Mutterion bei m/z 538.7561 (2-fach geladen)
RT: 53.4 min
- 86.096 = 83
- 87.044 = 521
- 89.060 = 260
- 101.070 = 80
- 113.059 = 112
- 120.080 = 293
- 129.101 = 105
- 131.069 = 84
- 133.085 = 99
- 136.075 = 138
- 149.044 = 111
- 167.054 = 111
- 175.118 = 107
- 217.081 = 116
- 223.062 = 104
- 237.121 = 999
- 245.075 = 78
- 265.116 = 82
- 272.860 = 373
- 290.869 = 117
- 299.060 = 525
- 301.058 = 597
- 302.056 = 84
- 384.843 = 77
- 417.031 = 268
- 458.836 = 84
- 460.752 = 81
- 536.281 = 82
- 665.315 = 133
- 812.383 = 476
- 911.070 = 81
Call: TYFEVFDR, probability 99%
Modifications: none
Chemical formula: C51H69N11O15
Monoisotopic mass: 1075.4975 Da
Mass error: +0.2 ppm
Share of listed intensity explained: 36%
Backbone bonds with an ion: 4 of 7
Protein: Bud emergence protein 1 (BEM1, P29366)
Location: 125-132
Organism: Saccharomyces cerevisiae
Neutral mass: 1075.498 Da
Order taken from the database: T1-Y2, V5-D7
Peaks accounted for: {"120.080": "imm(F)", "136.075": "imm(Y)", "175.118": "y1", "237.121": "a2", "265.116": "b2", "536.281": "y4", "665.315": "y5", "812.383": "y6"}

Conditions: This sample is of Saccharomyces cerevisiae origin. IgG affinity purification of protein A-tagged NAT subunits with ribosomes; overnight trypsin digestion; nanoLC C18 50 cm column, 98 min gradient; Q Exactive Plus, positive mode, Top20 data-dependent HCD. Recorded for this sample: strain: BY4741; material: cells; genotype: MAK3-protein A tagged; treatment: bait Mak3p (NatC); extract: IgG affinity purification of translating ribosomes (sel-TRAP). Enzyme used for proteolysis: trypsin. The technique used to fragment the peptides was HCD.